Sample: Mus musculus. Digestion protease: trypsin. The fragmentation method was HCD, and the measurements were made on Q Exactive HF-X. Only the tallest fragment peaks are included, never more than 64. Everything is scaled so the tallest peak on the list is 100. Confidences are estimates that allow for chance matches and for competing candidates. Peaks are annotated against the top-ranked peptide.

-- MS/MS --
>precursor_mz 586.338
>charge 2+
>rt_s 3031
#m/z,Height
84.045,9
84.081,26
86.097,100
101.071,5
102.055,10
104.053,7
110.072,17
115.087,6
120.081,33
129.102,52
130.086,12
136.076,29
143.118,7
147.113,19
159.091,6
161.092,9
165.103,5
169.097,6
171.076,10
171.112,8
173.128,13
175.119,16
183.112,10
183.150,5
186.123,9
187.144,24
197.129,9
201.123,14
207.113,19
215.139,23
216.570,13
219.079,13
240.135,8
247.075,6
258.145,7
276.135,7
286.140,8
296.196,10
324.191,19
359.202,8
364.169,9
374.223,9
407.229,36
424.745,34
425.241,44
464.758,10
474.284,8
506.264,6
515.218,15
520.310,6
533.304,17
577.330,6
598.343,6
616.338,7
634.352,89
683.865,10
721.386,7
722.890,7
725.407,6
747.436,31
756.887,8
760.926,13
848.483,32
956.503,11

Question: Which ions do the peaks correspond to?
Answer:
147.11	y1 +K
533.30	y4 +TRE
634.35	y5 +T
747.44	y6 +I
374.22	y6++
848.48	y7 +T
424.75	y7++
474.28	y8++ +V
324.19	b3 +[-17.0265]-QLV
425.24	b4 +T
129.10	y1-H2O
130.09	y1-NH3
258.15	y2-H2O
616.34	y5-H2O
207.11	b2-H2O
407.23	b4-H2O
520.31	b5-H2O
84.05	a1
197.13	a2
296.20	a3
577.33	p-H2O++
173.13	internal VT-CO
183.11	internal VT-H2O
187.14	internal TI-CO
201.12	internal VT
215.14	internal TI
359.20	internal TTR
84.08	imm K-NH3
86.10	imm L/I
101.07	imm Q
102.06	imm E

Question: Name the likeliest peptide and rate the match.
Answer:
* [-17.0265]-QLVTITTREK (prob. 99%)

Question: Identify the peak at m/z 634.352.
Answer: The signal at m/z 634.352 is annotated y5: the last 5 residues (TTREK), charge 1+.

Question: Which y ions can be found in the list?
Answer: y1, y4, y5, y6, y7 and y8.

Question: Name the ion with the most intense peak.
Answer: The peak at m/z 86.097 belongs to imm L/I, i.e. the immonium ion of leucine or isoleucine.

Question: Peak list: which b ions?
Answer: b3 and b4.